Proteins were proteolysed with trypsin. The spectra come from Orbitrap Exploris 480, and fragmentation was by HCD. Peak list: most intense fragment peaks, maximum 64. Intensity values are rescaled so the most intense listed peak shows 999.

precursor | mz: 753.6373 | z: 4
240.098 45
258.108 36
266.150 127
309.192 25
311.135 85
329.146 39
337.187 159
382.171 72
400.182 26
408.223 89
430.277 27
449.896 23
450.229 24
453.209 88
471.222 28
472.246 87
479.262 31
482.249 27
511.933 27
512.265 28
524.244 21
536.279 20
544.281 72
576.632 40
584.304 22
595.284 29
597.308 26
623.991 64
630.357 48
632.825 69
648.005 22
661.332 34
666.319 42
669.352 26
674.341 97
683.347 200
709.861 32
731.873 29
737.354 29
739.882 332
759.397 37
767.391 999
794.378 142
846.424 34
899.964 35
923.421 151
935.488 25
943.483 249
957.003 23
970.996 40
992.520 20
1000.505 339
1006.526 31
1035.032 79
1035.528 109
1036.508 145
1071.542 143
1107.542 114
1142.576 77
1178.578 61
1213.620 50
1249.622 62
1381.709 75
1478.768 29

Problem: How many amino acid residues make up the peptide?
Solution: Number of residues: 32.

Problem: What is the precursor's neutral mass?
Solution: The value is 3010.520 Da, the product of (m/z − 1.00728) and 4.

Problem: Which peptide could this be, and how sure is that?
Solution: RGERPPAASEAAATPAPPAAAAGPSEAELAAR
Assignment confidence: very high

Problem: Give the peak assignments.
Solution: 266.150 (int(PPA)), 337.187 (int(PPAA)), 408.223 (int(PPAAA)), 430.277 (y_4), 472.246 (y_9(2+)), 479.262 (int(PPAAAA)), 482.249 (b_4-NH3), 511.933 (b_16(3+)), 512.265 (b_16(3+) iso1), 536.279 (y_11(2+)), 544.281 (b_17(3+)), 576.632 (b_18(3+)), 597.308 (b_12(2+)), 623.991 (b_20(3+)), 630.357 (y_6), 632.825 (b_13(2+)), 674.341 (b_14-H2O(2+)), 683.347 (b_14(2+)), 731.873 (b_15(2+)), 739.882 (y_16(2+)), 759.397 (y_7), 767.391 (b_16(2+)), 846.424 (y_8), 899.964 (b_19(2+)), 935.488 (b_20(2+)), 943.483 (y_9), 970.996 (b_21(2+)), 1000.505 (y_10), 1006.526 (b_22(2+)), 1035.032 (b_23(2+)), 1035.528 (b_23(2+) iso1), 1071.542 (y_11), 1142.576 (y_12), 1213.620 (y_13), 1381.709 (y_15), 1478.768 (y_16)

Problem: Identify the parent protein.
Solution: Translation initiation factor 2 (Pden_1931, A1B3D0), residues 908 to 939.

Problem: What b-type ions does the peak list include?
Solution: b12, b13, b14, b15, b16, b17, b18, b19, b20, b21, b22 and b23.